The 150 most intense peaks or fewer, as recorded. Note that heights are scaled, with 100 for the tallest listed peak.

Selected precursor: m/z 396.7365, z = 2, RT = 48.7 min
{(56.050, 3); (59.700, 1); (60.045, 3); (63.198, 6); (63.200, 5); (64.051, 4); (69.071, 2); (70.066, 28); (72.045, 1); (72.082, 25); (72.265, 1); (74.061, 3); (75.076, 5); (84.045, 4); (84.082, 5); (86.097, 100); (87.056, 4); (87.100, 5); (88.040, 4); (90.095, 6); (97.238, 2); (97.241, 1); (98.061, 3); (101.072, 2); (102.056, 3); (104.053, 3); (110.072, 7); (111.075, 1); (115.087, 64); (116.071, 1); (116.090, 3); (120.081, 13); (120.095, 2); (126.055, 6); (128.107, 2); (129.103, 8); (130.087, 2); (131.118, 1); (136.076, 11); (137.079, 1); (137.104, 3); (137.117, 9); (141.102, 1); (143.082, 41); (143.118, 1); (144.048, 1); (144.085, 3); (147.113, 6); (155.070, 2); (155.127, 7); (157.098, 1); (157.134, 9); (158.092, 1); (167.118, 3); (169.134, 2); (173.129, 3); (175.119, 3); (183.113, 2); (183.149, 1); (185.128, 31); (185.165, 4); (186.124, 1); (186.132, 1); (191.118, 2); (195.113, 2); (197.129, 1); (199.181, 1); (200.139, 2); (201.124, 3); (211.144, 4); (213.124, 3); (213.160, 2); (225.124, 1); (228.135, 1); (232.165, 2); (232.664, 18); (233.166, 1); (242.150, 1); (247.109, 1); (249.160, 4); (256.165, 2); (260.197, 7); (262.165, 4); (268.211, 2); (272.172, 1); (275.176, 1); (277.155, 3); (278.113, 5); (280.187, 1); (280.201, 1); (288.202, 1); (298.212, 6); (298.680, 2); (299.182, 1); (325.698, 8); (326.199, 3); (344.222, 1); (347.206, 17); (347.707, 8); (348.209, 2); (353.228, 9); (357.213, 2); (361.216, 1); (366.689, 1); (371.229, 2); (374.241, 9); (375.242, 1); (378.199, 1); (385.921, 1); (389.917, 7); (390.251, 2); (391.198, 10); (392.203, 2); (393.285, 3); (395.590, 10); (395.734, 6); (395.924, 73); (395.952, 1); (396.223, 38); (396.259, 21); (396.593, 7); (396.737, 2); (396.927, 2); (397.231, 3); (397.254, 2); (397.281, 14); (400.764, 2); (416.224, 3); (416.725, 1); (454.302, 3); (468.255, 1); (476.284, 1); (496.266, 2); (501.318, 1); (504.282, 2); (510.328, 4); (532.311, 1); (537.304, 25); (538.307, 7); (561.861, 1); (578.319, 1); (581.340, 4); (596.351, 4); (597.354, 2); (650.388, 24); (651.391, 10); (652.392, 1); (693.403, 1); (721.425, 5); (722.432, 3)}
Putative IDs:
* AALYNLK | 99%
PTMs: none; Formula: C37H61N9O10; Calculated mass: 791.4541 Da; Intensity explained: 45%; Protein's organism: Drosophila melanogaster; Observed mass: 791.458 Da; Order taken from the database: none
Explained peaks: y(1) = 147.113; y(2) = 260.197; y(3) = 374.241; y(4) = 537.304; y(5) = 650.388; y(5)^2+ = 325.698; y(6) = 721.425; y(6)^2+ = 361.216; b(2) = 143.082; b(3) = 256.165; y(1)-H2O = 129.103; y(1)-NH3 = 130.087; y(3)-NH3 = 357.213; a(2) = 115.087; parent^2+ = 396.737; int(AL-CO) = 157.134; int(AL) = 185.128; int(NL-CO) = 200.139; int(NL) = 228.135; int(LY-CO) = 249.160; int(LY) = 277.155; int(YN) = 278.113; int(LYN) = 391.198; int(LYNL) = 504.282; imm(K-NH3) = 84.082; imm(L/I) = 86.097; imm(N) = 87.056; imm(Y) = 136.076; imm(L/I) 13C = 87.100; a(2) 13C = 116.090; imm(Y) 13C = 137.079; b(2) 13C = 144.085; int(AL) 13C = 186.132; y(5)^2+ 13C = 326.199; y(3) 13C = 375.242; int(LYN) 13C = 392.203; y(4) 13C = 538.307; y(5) 13C = 651.391; y(5) 13C2 = 652.392; y(6) 13C = 722.432

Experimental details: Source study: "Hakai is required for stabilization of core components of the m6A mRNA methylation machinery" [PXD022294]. Source species: Drosophila melanogaster. Recorded for this sample: strain: S2R+; material: cells; silac mix: Hakai knockdown (heavy) vs lacZ control knockdown (light), forward. The proteins were cleaved with trypsin. Spectra were recorded on Q Exactive Plus using HCD fragmentation.